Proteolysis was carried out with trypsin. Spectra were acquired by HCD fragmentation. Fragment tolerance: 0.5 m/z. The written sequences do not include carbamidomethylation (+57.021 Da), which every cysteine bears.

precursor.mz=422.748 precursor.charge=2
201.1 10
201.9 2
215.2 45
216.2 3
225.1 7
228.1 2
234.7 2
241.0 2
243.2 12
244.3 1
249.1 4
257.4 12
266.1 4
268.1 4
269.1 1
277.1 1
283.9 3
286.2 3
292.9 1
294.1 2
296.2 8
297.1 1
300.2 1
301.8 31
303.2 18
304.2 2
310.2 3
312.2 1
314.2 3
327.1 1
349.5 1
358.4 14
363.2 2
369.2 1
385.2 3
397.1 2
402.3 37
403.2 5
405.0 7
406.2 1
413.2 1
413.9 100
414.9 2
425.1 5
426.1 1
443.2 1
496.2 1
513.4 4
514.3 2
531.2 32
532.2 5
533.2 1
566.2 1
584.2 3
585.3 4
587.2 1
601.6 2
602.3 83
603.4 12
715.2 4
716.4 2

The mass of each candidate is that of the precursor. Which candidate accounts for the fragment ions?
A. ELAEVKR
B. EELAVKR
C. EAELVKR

The answer is ELAEVKR, option A.

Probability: 99%
What each peak is: 303.2 y2+; 402.3 y3+; 531.2 y4+; 266.1 y4++; 602.3 y5+; 301.8 y5++; 358.4 y6++; 243.2 b2+; 314.2 b3+; 385.2 y3-NH3+; 513.4 y4-H2O+; 257.4 y4-H2O++; 584.2 y5-H2O+; 585.3 y5-NH3+; 225.1 b2-H2O+; 296.2 b3-H2O+; 425.1 b4-H2O+; 215.2 a2+; 413.9 precursor-H2O++; 403.2 y3+ iso1; 426.1 b4-H2O+ iso1; 514.3 y4-H2O+ iso1; 532.2 y4+ iso1; 603.4 y5+ iso1